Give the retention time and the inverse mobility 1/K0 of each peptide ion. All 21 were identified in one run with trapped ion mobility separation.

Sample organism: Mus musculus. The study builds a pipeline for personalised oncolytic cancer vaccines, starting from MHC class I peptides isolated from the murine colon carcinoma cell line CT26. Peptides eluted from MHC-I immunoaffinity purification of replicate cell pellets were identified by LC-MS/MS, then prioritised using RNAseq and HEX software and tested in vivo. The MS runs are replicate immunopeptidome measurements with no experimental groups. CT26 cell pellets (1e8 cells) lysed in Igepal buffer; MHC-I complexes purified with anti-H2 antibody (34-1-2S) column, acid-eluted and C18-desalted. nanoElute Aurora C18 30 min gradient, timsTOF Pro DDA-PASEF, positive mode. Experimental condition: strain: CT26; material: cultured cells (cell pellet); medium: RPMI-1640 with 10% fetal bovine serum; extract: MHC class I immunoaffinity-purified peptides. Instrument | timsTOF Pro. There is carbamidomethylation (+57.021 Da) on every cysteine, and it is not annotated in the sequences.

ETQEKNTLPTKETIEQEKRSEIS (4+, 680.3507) RT 12.6 min; 1/K0 = 0.944
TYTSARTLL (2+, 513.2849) RT 15.7 min; 1/K0 = 0.887
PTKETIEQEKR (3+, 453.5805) RT 10.4 min; 1/K0 = 0.797
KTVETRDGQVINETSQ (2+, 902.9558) RT 10.4 min; 1/K0 = 1.125
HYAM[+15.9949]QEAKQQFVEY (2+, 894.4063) RT 13.8 min; 1/K0 = 1.114
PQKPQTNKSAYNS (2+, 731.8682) RT 9.8 min; 1/K0 = 1.037
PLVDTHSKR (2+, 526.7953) RT 11.1 min; 1/K0 = 0.923
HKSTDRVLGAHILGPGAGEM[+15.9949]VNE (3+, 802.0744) RT 16.3 min; 1/K0 = 0.982
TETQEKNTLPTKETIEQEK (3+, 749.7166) RT 11.6 min; 1/K0 = 0.990
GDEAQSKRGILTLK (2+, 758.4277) RT 13.8 min; 1/K0 = 1.065
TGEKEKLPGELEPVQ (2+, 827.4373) RT 15.6 min; 1/K0 = 1.116
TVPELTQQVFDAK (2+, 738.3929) RT 21.2 min; 1/K0 = 1.038
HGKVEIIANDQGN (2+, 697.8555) RT 11.0 min; 1/K0 = 0.997
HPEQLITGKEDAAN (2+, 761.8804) RT 11.4 min; 1/K0 = 1.035
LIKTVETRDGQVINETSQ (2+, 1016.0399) RT 14.2 min; 1/K0 = 1.218
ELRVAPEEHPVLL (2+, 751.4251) RT 20.2 min; 1/K0 = 1.058
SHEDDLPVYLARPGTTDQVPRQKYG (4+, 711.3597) RT 17.5 min; 1/K0 = 0.954
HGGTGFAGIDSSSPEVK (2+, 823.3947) RT 14.6 min; 1/K0 = 1.078
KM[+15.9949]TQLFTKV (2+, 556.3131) RT 12.5 min; 1/K0 = 0.917
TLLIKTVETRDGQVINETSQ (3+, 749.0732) RT 19.5 min; 1/K0 = 0.913
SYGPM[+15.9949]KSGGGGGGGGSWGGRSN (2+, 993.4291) RT 9.9 min; 1/K0 = 1.153